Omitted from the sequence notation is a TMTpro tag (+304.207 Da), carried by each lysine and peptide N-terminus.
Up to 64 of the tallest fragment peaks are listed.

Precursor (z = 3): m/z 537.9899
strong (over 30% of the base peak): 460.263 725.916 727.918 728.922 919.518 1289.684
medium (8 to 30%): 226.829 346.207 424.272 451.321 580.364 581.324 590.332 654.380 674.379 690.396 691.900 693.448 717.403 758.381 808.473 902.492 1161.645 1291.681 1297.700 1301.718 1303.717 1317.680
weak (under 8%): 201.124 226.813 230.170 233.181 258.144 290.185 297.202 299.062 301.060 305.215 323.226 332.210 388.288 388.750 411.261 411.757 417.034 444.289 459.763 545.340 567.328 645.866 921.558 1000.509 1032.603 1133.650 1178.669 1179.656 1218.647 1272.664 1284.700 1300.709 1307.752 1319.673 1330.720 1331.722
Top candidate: RTELDIEK
Chance of being right: 99%
Modifications: only the fixed ones
Elemental formula: C58[13C]14H124N14[15N]4O22
Share of listed intensity explained: 37%
Bonds covered: 5 of 7
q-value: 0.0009
Identified fragments: 451.321 [y1] | 580.364 [y2] | 693.448 [y3] | 808.473 [y4] | 921.558 [y5] | 346.207 [b3++] | 919.518 [b5] | 460.263 [b5++] | 1032.603 [b6] | 1161.645 [b7] | 581.324 [b7++] | 567.328 [y7-H2O++] | 545.340 [b2-NH3] | 674.379 [b3-NH3] | 902.492 [b5-NH3] | 1133.650 [a7] | 305.215 [tag ion]

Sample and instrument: The enzyme used for digestion was trypsin. Data were collected on Orbitrap Fusion Lumos.